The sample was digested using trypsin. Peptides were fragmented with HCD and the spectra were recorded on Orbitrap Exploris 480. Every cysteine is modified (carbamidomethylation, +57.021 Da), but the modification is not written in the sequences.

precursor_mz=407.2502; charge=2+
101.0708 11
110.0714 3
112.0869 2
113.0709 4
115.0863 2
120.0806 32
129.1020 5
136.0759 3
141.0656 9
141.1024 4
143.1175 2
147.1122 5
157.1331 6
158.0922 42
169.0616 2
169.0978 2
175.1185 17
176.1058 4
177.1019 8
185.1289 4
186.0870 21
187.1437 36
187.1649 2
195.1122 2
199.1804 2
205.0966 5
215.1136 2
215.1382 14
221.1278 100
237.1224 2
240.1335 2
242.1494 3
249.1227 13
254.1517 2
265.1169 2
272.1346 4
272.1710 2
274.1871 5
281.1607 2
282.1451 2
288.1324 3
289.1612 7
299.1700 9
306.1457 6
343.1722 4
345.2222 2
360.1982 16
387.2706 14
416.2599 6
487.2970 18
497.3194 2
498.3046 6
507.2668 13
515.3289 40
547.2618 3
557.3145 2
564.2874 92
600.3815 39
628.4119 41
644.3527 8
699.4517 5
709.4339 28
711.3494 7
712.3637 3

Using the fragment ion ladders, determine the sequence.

Precursor (2+) at m/z 407.2502: neutral mass 812.486 Da.

y ladder (C-terminus first), start = water + proton (19.018):
y1 175.1185: +156.1007 = R
y2 274.1871: +99.0686 = V
y3 387.2706: +113.0835 = L/I
y4 515.3289: +128.0583 = Q
y5 628.4119: +113.0830 = L/I
y6 699.4517: +71.0398 = A
What is left from the last y ion to MH+: 114.04 = N

In the b series, reading runs from the N-terminus and begins at a proton (1.007):
b2 186.0870: +185.0797 = a gap (could be A + N, or G + Q, in either order)
b3 299.1700: +113.0830 = L/I

The matched peptide is NALQLVR, calculated mass 812.487 Da. Caveat: nothing in these steps tells L from I.

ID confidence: almost certain
Ions assigned: 101.0708 -> imm(Q); 112.0869 -> imm(R-NH3); 158.0922 -> a2; 169.0616 -> b2-NH3; 175.1185 -> y1; 186.0870 -> b2; 274.1871 -> y2; 281.1607 -> b3-H2O; 282.1451 -> b3-NH3; 299.1700 -> b3; 387.2706 -> y3; 497.3194 -> y4-H2O; 498.3046 -> y4-NH3; 515.3289 -> y4; 628.4119 -> y5; 699.4517 -> y6